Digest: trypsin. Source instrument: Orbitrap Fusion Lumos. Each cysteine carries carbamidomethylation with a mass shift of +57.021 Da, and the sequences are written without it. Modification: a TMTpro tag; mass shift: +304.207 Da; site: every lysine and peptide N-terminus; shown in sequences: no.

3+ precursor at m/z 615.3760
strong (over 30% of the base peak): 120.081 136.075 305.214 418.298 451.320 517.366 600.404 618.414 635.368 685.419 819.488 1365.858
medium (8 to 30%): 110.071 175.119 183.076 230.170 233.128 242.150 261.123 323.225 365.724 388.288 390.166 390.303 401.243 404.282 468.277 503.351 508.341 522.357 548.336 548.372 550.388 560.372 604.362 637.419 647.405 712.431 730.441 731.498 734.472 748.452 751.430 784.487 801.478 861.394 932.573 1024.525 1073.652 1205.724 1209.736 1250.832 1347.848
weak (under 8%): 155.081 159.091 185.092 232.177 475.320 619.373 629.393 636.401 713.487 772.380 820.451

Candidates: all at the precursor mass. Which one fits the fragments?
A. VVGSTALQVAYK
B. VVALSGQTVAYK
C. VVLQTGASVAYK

Pick A, VVGSTALQVAYK. Tally of matched b and y ions: 10 for A, 5 for B and 5 for C.

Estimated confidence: 98%
Assignments: 451.320 is y1 +K, 685.419 is y3 +AY, 784.487 is y4 +V, 404.282 is b1 +V, 503.351 is b2 +V, 560.372 is b3 +G, 647.405 is b4 +S, 748.452 is b5 +T, 819.488 is b6 +A, 932.573 is b7 +L, 629.393 is b4-H2O, 730.441 is b5-H2O, 801.478 is b6-H2O, 136.075 is Y immonium, 305.214 is intact tag